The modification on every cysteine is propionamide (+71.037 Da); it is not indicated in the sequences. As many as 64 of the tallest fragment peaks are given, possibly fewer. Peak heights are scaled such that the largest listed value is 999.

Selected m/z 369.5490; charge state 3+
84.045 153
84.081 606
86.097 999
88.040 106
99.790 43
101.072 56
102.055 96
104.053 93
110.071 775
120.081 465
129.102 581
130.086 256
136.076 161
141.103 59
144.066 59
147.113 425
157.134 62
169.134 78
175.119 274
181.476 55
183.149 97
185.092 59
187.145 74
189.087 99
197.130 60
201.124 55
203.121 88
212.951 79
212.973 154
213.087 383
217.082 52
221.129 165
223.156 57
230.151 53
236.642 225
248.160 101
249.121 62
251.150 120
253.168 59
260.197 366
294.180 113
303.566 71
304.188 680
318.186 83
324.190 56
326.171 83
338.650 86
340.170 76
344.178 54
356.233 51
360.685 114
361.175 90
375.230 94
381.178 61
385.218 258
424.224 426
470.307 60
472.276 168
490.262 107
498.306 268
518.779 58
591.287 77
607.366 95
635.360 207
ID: LRDLHPDLK
Assignment confidence: 99%
PTMs: none; Molecular formula: C49H83N15O14; Intensity explained: 60%
Interpreted peaks:
147.113 y1
260.197 y2
375.230 y3
472.276 y4
236.642 y4++
385.218 b3
498.306 b4
635.360 b5
318.186 b5++
424.224 b7++
129.102 y1-H2O
130.086 y1-NH3
253.168 b2-NH3
470.307 a4
607.366 a5
185.092 int(PD-CO)
213.087 int(PD)
223.156 int(LH-CO)
251.150 int(LH)
326.171 int(PDL)
84.081 Imm-K-NH3
86.097 Imm-L/I
88.040 Imm-D
110.071 Imm-H

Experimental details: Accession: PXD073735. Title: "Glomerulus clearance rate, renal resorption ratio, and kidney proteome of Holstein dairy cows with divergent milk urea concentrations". Sampled organism(s): Bos taurus. Sample conditions: strain: German Holstein; material: kidney cortex and medulla; medium: total mixed ration, 15% crude protein. Digestion of the proteins employed trypsin. Instrument for these spectra: Q Exactive HF.